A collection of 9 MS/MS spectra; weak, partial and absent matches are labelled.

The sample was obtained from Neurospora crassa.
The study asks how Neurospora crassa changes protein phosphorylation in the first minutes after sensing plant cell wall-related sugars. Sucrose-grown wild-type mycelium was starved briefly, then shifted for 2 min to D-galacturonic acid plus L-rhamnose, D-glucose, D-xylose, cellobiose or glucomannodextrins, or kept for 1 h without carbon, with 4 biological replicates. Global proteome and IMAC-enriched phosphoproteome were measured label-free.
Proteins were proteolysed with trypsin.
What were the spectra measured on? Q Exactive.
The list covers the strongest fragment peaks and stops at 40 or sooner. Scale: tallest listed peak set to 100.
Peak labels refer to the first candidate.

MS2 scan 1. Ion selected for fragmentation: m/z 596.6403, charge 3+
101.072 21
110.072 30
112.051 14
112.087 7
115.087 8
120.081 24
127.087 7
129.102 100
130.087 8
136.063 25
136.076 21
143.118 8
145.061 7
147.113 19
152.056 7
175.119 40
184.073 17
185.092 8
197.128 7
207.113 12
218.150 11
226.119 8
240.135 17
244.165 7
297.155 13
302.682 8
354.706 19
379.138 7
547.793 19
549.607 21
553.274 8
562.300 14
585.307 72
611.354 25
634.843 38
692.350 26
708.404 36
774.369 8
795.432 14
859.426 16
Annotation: 147.11 is y1 +K, 218.15 is y2 +A, 611.35 is y7, 708.40 is y8 +P, 354.71 is y8++, 795.43 is y9 +S, 145.06 is b2 +SG, 129.10 is y1-H2O, 130.09 is y1-NH3, 101.07 is immonium Q
Possible sequences:
  SGQKTS[+79.9663]PVKSPPAGPAAK (confidence 65%)
  SGQKT[+79.9663]SPVKSPPAGPAAK (confidence 15%)
The site of the modification is ambiguous.

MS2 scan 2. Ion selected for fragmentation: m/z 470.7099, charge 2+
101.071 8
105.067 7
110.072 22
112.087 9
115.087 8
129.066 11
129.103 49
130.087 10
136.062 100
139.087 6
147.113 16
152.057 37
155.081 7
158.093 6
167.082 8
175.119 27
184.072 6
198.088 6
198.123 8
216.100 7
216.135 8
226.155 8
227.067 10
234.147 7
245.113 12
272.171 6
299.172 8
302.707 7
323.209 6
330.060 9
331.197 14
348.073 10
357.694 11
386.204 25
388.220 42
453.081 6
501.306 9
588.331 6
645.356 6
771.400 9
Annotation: 147.11 is y1 +K, 234.15 is y2 +S, 331.20 is y3 +P, 388.22 is y4 +G, 501.31 is y5 +I, 588.33 is y6 +S, 645.36 is y7 +G, 129.07 is b2 +AG, 129.10 is y1-H2O, 130.09 is y1-NH3, 216.14 is y2-H2O, 357.69 is y8-H3PO4++, 771.40 is y9-H3PO4, 386.20 is y9-H3PO4++, 198.09 is b3-H3PO4, 101.07 is a2
Possible sequences:
  AGS[+79.9663]GSIGPSK (confidence 99%)

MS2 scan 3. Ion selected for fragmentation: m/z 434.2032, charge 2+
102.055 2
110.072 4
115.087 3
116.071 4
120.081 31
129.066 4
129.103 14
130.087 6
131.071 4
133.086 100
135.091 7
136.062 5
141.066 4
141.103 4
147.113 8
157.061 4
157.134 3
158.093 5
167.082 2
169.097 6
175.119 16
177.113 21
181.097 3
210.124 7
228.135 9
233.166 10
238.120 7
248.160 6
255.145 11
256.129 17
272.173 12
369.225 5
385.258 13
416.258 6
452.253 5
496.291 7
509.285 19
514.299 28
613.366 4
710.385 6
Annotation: 175.12 is y1 +R, 272.17 is y2 +P, 385.26 is y3 +L, 514.30 is y4 +E, 613.37 is y5 +V, 158.09 is y1-NH3, 255.15 is y2-NH3, 496.29 is y4-H2O, 157.06 is b2-H3PO4, 256.13 is b3-H3PO4, 102.06 is immonium E
Possible sequences:
  SS[+79.9663]VELPR (confidence 65%)
  S[+79.9663]SVELPR (confidence 35%)
The site of the modification is ambiguous.

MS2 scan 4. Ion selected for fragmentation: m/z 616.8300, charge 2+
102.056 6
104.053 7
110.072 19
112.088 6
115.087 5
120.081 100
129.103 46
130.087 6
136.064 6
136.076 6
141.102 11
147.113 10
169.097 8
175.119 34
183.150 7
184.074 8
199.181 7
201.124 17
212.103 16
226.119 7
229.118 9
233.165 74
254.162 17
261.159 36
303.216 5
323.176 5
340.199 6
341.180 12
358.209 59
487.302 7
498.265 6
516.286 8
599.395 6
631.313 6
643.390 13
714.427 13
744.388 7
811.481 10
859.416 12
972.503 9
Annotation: 147.11 is y1 +K, 358.21 is y3 +PN, 631.31 is y6 +DGT, 744.39 is y7 +L, 859.42 is y8 +D, 261.16 is b2 +FL, 972.50 is b9, 129.10 is y1-H2O, 130.09 is y1-NH3, 340.20 is y3-H2O, 341.18 is y3-NH3, 498.27 is y5-H2O, 233.17 is a2, 201.12 is int ID-CO, 212.10 is int PN, 229.12 is int ID, 120.08 is immonium F
Possible sequences:
  FLIDLDGTPNK (confidence 99%)

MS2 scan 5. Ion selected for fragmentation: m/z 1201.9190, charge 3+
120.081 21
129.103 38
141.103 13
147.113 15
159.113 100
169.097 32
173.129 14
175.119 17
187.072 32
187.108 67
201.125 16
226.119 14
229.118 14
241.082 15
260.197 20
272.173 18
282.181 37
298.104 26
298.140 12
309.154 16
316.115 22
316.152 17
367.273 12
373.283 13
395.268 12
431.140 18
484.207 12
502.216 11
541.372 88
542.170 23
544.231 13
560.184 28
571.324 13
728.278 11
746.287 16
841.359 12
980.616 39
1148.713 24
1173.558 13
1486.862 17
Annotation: 147.11 is y1 +K, 260.20 is y2 +L, 373.28 is y3 +L, 541.37 is y5 +PA, 980.62 is y9, 1148.71 is y11 +PA, 187.11 is b2 +SV, 316.15 is b3 +E, 502.22 is b5 +GE, 746.29 is b7 +ED, 129.10 is y1-H2O, 1486.86 is y15-H3PO4, 169.10 is b2-H2O, 298.14 is b3-H2O, 484.21 is b5-H2O, 728.28 is b7-H2O, 841.36 is b8-H2O, 159.11 is a2, 173.13 is int VT-CO, 187.07 is int EG, 201.13 is int VT, 226.12 is int PQ, 229.12 is int VE, 282.18 is int LPA, 298.10 is int EGE-H2O, 316.12 is int EGE, 395.27 is int LPAL, 431.14 is int GEED
Possible sequences:
  SVEGEEDIVDVTMGNTGSAKPTAS[+79.9663]PAPQTLPALLK (confidence 75%)
  SVEGEEDIVDVTMGNTGSAKPT[+79.9663]ASPAPQTLPALLK (confidence 10%)
The site of the modification is ambiguous.

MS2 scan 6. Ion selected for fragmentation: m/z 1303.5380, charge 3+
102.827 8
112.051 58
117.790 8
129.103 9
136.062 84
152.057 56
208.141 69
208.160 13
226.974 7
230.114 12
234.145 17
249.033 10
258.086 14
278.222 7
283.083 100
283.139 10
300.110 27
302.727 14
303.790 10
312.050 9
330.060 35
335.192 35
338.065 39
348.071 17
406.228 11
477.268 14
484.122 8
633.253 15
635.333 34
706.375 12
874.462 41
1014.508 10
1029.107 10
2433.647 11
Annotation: 234.15 is y2 +SK, 335.19 is y3 +T, 406.23 is y4 +A, 477.27 is y5 +A, 635.33 is y7 +SA, 706.38 is y8 +A, 874.46 is y10 +PA, 633.25 is b6, 129.10 is y1-H2O, 1014.51 is y12-H3PO4, 230.11 is int ASA
Possible sequences:
  SDVEMADASAAQT[+79.9663]PAPESAAQTQQTDDAS[+79.9663]PAASAAATSK (confidence 30%)
  SDVEMADAS[+79.9663]AAQTPAPESAAQTQQTDDAS[+79.9663]PAASAAATSK (confidence 20%)
The site of the modification is ambiguous.

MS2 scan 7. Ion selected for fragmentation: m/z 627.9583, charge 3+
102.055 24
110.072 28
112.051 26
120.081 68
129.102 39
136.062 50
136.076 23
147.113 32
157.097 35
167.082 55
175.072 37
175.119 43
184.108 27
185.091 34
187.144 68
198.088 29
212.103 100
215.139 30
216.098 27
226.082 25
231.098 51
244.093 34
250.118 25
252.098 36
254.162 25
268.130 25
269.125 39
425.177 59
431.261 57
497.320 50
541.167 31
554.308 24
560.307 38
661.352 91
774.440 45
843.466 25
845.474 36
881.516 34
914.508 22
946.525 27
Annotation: 147.11 is y1 +K, 431.26 is y4 +GNL, 560.31 is y5 +E, 661.35 is y6 +T, 774.44 is y7 +L, 845.47 is y8 +A, 946.53 is y9 +T, 175.07 is b2 +SS, 541.17 is b5 +S[+79.9663]QA, 129.10 is y1-H2O, 244.09 is b3-H3PO4, 102.06 is immonium E
Possible sequences:
  SSS[+79.9663]QAPNPSTALTEGNLK (confidence 75%)
  S[+79.9663]SSQAPNPSTALTEGNLK (confidence 10%)
  SS[+79.9663]SQAPNPSTALTEGNLK (confidence 5%)
  SSSQAPNPS[+79.9663]TALTEGNLK (confidence 5%)
The site of the modification is ambiguous.

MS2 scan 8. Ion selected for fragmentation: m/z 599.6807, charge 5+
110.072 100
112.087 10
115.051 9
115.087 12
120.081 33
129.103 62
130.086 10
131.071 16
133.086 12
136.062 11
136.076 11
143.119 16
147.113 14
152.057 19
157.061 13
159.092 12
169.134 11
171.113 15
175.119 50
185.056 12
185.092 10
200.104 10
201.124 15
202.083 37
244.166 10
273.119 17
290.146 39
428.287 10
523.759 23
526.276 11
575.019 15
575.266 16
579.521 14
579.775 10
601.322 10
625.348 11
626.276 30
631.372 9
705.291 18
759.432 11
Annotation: 147.11 is y1 +K, 526.28 is y5, 625.35 is y6 +V, 202.08 is b2 +SN, 273.12 is b3 +A, 129.10 is y1-H2O, 130.09 is y1-NH3, 201.12 is y2-NH3, 185.06 is b2-NH3, 110.07 is immonium H, 112.09 is immonium R-NH3
Possible sequences:
  SNAQT[+79.9663]PSDLRGESPSRHPTEAAVNGHAK (confidence 25%)
  SNAQTPSDLRGES[+79.9663]PSRHPTEAAVNGHAK (confidence 20%)
  SNAQTPS[+79.9663]DLRGESPSRHPTEAAVNGHAK (confidence 5%)
  SNAQTPSDLRGESPS[+79.9663]RHPTEAAVNGHAK (confidence 5%)
The site of the modification is ambiguous.

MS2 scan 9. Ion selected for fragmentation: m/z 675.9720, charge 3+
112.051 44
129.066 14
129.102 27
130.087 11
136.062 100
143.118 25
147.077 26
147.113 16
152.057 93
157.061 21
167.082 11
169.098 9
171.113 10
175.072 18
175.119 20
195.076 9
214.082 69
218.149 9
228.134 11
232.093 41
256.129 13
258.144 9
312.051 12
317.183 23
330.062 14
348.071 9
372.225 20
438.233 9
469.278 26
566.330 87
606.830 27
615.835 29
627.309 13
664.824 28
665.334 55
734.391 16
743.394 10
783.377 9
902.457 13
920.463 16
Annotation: 147.11 is y1 +K, 218.15 is y2 +A, 372.23 is y4 +PG, 469.28 is y5 +P, 566.33 is y6 +P, 664.82 is y13++, 175.07 is b2 +SS, 232.09 is b3 +G, 129.10 is y1-H2O, 130.09 is y1-NH3, 258.14 is y3-NH3, 615.84 is y13-H3PO4++, 157.06 is b2-H2O, 214.08 is b3-H2O, 147.08 is a2, 129.07 is int GA, 143.12 is int GL-CO, 169.10 is int PA, 171.11 is int GL, 256.13 is int PAS
Possible sequences:
  SSGLSS[+79.9663]VPASRPSS[+79.9663]PPPGAK (confidence 50%)
  SSGLSS[+79.9663]VPASRPS[+79.9663]SPPPGAK (confidence 10%)
  SSGLS[+79.9663]SVPASRPSS[+79.9663]PPPGAK (confidence 10%)
  SSGLSS[+79.9663]VPAS[+79.9663]RPSSPPPGAK (confidence 10%)
The site of the modification is ambiguous.